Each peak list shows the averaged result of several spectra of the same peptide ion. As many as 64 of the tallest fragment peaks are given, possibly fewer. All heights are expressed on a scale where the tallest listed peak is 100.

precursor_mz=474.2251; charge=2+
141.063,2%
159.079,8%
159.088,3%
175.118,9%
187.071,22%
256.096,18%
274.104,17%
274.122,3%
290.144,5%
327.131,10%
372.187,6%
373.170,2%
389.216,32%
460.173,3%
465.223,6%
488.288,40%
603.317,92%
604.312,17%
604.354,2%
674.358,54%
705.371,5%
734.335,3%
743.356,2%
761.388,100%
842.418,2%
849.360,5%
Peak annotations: a2 = 159.079; y1 = 175.118; b2 = 187.071; b3-H2O = 256.096; b3 = 274.104; y2 = 290.144; b4-H2O = 327.131; y3-NH3 = 372.187; int. SADV = 373.170; y3 = 389.216; b5 = 460.173; prec-H2O^2+ = 465.223; y4 = 488.288; y5 = 603.317; y5 M+1 = 604.312; y6 = 674.358; y7-H2O = 743.356; y7 = 761.388
Likeliest peptide: DASADVVDR (near certain)
Mods: none | Chemical formula: C37H62N12O17 | Explained intensity: 94% | Backbone bonds with an ion: 7 of 8 | Residues the ladder does not order: D1-A2

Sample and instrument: In terms of species, the sample is from Zea mays. Tandem mass spectra were obtained by CID.